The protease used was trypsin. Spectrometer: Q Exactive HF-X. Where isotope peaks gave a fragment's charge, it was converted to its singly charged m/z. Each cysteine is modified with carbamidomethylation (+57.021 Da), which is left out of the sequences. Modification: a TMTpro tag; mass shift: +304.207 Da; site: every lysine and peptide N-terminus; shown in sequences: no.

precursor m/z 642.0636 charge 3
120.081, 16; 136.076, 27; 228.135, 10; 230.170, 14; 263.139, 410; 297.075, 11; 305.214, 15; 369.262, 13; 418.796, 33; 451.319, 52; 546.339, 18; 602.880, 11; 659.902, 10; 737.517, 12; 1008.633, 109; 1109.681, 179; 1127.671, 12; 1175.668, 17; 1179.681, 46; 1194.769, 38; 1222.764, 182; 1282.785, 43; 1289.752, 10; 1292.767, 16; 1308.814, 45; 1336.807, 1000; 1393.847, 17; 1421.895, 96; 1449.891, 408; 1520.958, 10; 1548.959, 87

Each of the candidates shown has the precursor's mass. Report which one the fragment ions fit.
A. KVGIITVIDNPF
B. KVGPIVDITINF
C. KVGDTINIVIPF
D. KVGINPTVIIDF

Choice C, KVGDTINIVIPF. Tally of matched b and y ions: 4 for A, 3 for B, 10 for C and 3 for D.

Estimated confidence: near certain
Ion assignments: 120.081: imm F; 228.135: internal IN; 263.139: y2; 305.214: intact tag; 369.262: b1 2+; 418.796: b2 2+; 546.339: b5-H2O 2+; 602.880: b6-H2O 2+; 659.902: b7-H2O 2+; 737.517: b1; 1008.633: b4; 1109.681: b5; 1194.769: a6; 1222.764: b6; 1308.814: a7; 1336.807: b7; 1421.895: a8; 1449.891: b8; 1520.958: a9; 1548.959: b9